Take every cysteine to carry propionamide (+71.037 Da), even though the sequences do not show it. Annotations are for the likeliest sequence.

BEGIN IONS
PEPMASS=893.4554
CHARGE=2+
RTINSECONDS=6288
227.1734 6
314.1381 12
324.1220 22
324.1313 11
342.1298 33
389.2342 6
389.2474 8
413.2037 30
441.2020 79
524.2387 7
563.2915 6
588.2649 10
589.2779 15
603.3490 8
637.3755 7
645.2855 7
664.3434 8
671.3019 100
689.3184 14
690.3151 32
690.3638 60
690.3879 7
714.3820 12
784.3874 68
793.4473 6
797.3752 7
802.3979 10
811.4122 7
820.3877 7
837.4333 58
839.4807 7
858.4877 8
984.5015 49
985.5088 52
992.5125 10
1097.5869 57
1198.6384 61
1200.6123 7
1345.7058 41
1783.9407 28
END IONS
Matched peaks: y_3 at 389.2342, y_6 at 690.3638, y_7 at 837.4333, y_8 at 984.5015, y_9 at 1097.5869, y_10 at 1198.6384, y_11 at 1345.7058, b_3 at 342.1298, b_4 at 441.2020, b_5 at 588.2649, b_6 at 689.3184, b_7 at 802.3979, y_11-H2O++ at 664.3434, y_12-NH3++ at 714.3820, b_3-H2O at 324.1220, b_6-H2O at 671.3019, b_7-H2O at 784.3874, a_3 at 314.1381, a_4 at 413.2037, y_8 isotope at 985.5088
Possible identities:
* [Gln->pyro-Glu]-QTEVFTLFFSDVLEK 99%
Formula: C85H124N16O26 | Theoretical neutral mass: 1784.8873 Da | Precursor error: +5.0 ppm | Backbone bonds with an ion: 8 of 14 | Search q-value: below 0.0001 | Protein match: Rho GTPase-activating protein 5 (ARHGAP5, Q13017) | Species: Homo sapiens | Residues the ladder does not order: Q1-E3, S10-V12, L13-K15

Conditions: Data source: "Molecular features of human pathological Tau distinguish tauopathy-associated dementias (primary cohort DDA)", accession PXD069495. The specimen is from Homo sapiens. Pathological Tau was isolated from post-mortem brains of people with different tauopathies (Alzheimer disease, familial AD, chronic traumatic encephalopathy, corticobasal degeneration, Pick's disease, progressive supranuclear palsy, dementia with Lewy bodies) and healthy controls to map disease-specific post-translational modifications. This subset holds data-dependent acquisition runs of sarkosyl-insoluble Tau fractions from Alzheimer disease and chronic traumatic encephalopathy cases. Sample details: material: cerebral cortex; clinical group: chronic traumatic encephalopathy; extract: sarkosyl-insoluble fraction. The sample was digested using trypsin. Acquisition was done on timsTOF Pro.